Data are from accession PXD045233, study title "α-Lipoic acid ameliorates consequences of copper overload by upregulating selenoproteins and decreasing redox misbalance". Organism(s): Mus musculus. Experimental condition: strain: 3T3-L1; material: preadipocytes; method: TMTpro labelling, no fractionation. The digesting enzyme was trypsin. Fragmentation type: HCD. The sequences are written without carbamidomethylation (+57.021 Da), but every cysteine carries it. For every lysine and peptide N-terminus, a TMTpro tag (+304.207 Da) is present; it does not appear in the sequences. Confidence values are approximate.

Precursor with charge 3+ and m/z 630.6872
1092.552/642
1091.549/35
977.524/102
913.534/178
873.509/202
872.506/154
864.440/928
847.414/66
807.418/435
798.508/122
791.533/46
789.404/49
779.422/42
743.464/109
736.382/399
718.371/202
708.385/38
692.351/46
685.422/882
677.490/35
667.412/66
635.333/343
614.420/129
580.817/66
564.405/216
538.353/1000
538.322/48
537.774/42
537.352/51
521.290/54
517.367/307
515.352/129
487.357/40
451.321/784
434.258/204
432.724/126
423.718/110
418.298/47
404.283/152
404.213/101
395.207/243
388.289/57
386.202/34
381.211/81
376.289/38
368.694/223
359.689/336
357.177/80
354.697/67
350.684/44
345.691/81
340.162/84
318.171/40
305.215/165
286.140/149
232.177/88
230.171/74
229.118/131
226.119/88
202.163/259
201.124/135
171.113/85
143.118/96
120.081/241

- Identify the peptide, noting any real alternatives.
  #1 ESNTAGIDIFSK (confidence 99%)

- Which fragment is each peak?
  120.081 immonium F, 143.118 internal GI-CO, 171.113 internal GI, 201.124 internal ID-CO, 229.118 internal ID, 286.140 internal GID, 305.215 cleaved tag, 357.177 internal AGID, 434.258 b1, 451.321 y1, 521.290 b2, 538.353 y2, 635.333 b3, 667.412 y3-H2O, 685.422 y3, 708.385 a4, 718.371 b4-H2O, 736.382 b4, 779.422 a5, 789.404 b5-H2O, 798.508 y4, 807.418 b5, 847.414 b6-NH3, 864.440 b6, 913.534 y5, 977.524 b7, 1092.552 b8

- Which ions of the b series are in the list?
  b1, b2, b3, b4, b5, b6, b7 and b8.

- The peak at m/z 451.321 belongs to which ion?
  m/z 451.321 is labelled y1, which refers to the last residue (K), charge 1+.

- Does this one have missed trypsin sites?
  It has none.

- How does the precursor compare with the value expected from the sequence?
  The m/z calculates to 630.6870, so the error is +0.3 ppm.